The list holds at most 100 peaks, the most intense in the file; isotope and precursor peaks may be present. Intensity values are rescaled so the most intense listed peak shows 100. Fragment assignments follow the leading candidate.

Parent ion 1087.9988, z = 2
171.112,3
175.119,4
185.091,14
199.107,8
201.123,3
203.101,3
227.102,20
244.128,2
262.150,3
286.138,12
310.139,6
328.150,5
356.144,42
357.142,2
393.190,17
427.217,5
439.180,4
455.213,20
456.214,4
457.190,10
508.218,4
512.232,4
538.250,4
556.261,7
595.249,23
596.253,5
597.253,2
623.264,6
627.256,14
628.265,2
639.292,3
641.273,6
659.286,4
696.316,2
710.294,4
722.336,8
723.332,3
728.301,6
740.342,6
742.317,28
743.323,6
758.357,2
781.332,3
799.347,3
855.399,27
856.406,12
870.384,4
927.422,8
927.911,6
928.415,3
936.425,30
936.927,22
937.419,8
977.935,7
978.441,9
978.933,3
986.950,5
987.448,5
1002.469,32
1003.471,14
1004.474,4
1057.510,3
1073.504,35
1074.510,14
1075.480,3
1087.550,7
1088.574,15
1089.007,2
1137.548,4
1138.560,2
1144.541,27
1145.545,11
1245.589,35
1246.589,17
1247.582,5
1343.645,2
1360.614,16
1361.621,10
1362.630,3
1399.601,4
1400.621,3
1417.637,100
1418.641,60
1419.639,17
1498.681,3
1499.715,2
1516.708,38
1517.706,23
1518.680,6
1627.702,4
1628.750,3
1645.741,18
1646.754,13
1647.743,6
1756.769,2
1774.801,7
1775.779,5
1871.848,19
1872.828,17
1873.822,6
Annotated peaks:
175.119	y_1 +R
262.150	y_2 +S
393.190	y_3 +M
508.218	y_4 +D
595.249	y_5 +S
742.317	y_6 +F
855.399	y_7 +L
1002.469	y_8 +F
1073.504	y_9 +A
1144.541	y_10 +A
1245.589	y_11 +T
1360.614	y_12 +D
1417.637	y_13 +G
1516.708	y_14 +V
1645.741	y_15 +E
1774.801	y_16 +E
1871.848	y_17 +P
936.425	y_17^2
986.950	y_18^2 +T
203.101	b_2 +TT
659.286	b_6
758.357	b_7 +V
1498.681	y_14-18
1756.769	y_16-18
927.422	y_17-18^2
927.911	y_17-17^2
977.935	y_18-18^2
185.091	b_2-18
286.138	b_3-18
512.232	b_5-18
641.273	b_6-18
740.342	b_7-18
171.112	internal TP-28
199.107	internal TP
227.102	internal PE
244.128	internal TAA
310.139	internal TPE-18
328.150	internal TPE
356.144	internal PEE
455.213	internal PEEV
457.190	internal TPEE
627.256	internal PEEVGD
456.214	internal PEEV isotope
596.253	y_5 isotope
597.253	y_5 2nd isotope
628.265	internal PEEVGD isotope
743.323	y_6 isotope
856.406	y_7 isotope
928.415	y_17-17^2 isotope
936.927	y_17^2 isotope
978.441	y_18-18^2 isotope
987.448	y_18^2 isotope
1003.471	y_8 isotope
1004.474	y_8 2nd isotope
1074.510	y_9 isotope
1145.545	y_10 isotope
1246.589	y_11 isotope
1247.582	y_11 2nd isotope
1361.621	y_12 isotope
1362.630	y_12 2nd isotope
1418.641	y_13 isotope
1419.639	y_13 2nd isotope
1517.706	y_14 isotope
1646.754	y_15 isotope
1647.743	y_15 2nd isotope
Putative IDs: {"TTTPEEVGDTAAFLFSDMSR": 0.99}
PTMs: none
Matched intensity: 85%
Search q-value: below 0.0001
Taxon: Bacillus atrophaeus
Observed mass: 2173.983 Da

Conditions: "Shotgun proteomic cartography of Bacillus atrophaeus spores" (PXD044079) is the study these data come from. Origin (species): Bacillus atrophaeus ATCC 9372. Experimental condition: strain: ATCC 9372; material: spores; extract: SDS-PAGE single band, trypsin digest. Enzymatic digestion was performed using trypsin. Tandem mass spectra were obtained on Q Exactive HF.